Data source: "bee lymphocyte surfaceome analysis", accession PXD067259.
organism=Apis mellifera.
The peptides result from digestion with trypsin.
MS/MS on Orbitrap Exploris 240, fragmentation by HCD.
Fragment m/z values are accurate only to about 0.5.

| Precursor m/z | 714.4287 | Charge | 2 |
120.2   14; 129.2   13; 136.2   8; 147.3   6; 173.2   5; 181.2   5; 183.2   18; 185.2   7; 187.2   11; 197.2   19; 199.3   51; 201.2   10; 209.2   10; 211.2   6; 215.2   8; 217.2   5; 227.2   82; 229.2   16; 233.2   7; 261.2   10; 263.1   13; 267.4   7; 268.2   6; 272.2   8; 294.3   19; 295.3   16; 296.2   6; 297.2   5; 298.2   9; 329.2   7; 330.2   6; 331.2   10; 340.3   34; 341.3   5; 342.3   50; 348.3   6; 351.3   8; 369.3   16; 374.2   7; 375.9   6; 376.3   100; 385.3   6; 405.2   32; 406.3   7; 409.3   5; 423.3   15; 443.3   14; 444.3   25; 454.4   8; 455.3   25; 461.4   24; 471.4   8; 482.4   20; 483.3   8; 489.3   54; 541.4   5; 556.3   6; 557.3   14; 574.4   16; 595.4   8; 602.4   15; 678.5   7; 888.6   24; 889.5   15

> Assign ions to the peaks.
147.3 -> y1, 294.3 -> y2, 678.5 -> y6, 888.6 -> y8, 227.2 -> b2, 340.3 -> b3, 129.2 -> y1-18, 574.4 -> y5-17, 209.2 -> b2-18, 423.3 -> b4-18, 199.3 -> a2, 120.2 -> Imm-F, 889.5 -> y8 iso1

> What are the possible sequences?
EPLTVPISALIFK
Confidence: 98%
Competing matches: n/a

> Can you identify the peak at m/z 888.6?
The peak at m/z 888.6 is y8: the last 8 residues (PISALIFK), charge 1+.

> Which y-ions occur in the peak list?
y1, y2, y6 and y8.

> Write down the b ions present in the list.
b2 and b3.